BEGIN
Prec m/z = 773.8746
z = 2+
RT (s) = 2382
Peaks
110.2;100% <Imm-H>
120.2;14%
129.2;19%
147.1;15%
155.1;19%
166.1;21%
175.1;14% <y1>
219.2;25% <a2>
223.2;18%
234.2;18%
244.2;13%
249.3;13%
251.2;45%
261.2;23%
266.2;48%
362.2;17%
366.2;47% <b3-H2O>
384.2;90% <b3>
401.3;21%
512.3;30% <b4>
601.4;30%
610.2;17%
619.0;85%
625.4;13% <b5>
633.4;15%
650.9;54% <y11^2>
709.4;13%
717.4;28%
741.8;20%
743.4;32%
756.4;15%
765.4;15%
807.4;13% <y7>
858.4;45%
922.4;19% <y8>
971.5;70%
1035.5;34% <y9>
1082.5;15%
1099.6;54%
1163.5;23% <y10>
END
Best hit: FVHQLDNNASVM(+15.99)R
Confidence: 99%
Could also be: none in contention
PTMs: oxidation on M12
Calculated mass: 1545.7358 Da
Precursor error: -0.8 ppm
Share of listed intensity explained: 38%
Bonds covered: 6 of 12
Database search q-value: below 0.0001
Measured neutral mass: 1545.735 Da
Residues the ladder does not order: F1-V2, N7-M12

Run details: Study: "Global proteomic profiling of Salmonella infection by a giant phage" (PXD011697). Recorded for this sample: organism: Salmonella enterica serovar Typhimurium; material: cells; medium: M9CA medium with glucose. Proteins were cut into peptides with trypsin. MS used: Orbitrap Fusion Lumos. Expect fragment mass errors of up to 0.5 m/z.